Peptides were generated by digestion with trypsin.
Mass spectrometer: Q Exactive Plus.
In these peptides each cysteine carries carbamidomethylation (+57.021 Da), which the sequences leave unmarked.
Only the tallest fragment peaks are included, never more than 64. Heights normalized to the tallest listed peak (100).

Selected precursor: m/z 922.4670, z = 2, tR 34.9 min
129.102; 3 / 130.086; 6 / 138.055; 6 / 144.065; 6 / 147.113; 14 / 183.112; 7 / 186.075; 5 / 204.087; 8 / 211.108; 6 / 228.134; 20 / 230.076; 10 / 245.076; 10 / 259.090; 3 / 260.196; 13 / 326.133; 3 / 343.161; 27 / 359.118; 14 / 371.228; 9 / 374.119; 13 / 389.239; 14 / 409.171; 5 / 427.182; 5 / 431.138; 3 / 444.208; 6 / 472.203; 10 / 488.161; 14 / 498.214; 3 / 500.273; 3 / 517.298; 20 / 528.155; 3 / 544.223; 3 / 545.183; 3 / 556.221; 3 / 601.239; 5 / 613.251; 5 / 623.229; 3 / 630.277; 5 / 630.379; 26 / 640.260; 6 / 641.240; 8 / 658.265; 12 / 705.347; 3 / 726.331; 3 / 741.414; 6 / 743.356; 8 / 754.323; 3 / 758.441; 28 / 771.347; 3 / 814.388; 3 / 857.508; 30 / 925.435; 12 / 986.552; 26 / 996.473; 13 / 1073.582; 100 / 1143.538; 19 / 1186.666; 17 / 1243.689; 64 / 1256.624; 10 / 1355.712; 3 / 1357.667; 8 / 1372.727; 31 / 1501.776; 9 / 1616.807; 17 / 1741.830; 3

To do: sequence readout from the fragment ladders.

The precursor at m/z 922.4670, charge 2+, has a neutral mass of 1842.919 Da.

The y-ion series, read from the C-terminus, with a start of 19.018 (water plus a proton):
y1 147.113: +128.095 = K
y2 260.196: +113.083 = L/I
y3 389.239: +129.043 = E
y4 517.298: +128.059 = Q
y5 630.379: +113.081 = L/I
y6 758.441: +128.062 = Q
y7 857.508: +99.067 = V
y8 986.552: +129.044 = E
y9 1073.582: +87.030 = S
y10 1186.666: +113.084 = L/I
y11 1243.689: +57.023 = G
y12 1372.727: +129.038 = E
y13 1501.776: +129.049 = E
y14 1616.807: +115.031 = D
Between the last y ion and the whole peptide (MH+): 227.12 = a gap that may be A + R, or L/I + N, or Q + V (this step gives no order)

Here is the b series, read from the N-terminus and starting from a proton (1.007):
b2 228.134: +227.127 = a gap that may be A + R, or L/I + N, or Q + V (this step gives no order)
b3 343.161: +115.027 = D
b4 472.203: +129.042 = E
b ion 658.265: +186.062 = a gap that may be W, or A + D, or E + G (this step gives no order)
b ion 771.347: +113.082 = L/I

So far the sequence reads [227.127 Da]DEEGLSEVQLQELK, with masses in place of the unread parts. L is written for L/I.

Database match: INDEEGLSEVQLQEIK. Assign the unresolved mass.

227.127 Da is IN, whose residues add up to 227.127.
Peptide mass: 1842.921 Da (calculated).

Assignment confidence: 99%
Marked peaks:
1073.58	y9
1243.69	y11
1372.73	y12
857.51	y7
758.44	y6
343.16	b3
986.55	y8
630.38	y5
228.13	b2
517.30	y4
1616.81	y14
1186.67	y10
359.12	int NDE
488.16	int NDEE
147.11	y1
389.24	y3
374.12	int DEE
260.20	y2
658.27	b6
245.08	int DE
472.20	b4
230.08	int ND
1501.78	y13
371.23	y3-H2O
641.24	b6-NH3
743.36	a7
444.21	a4
130.09	y1-NH3
741.41	y6-NH3
640.26	b6-H2O
211.11	b2-NH3
771.35	b7
431.14	int DEEG
326.13	b3-NH3
500.27	y4-NH3
129.10	y1-H2O
754.32	b7-NH3
1355.71	y12-NH3
259.09	int EE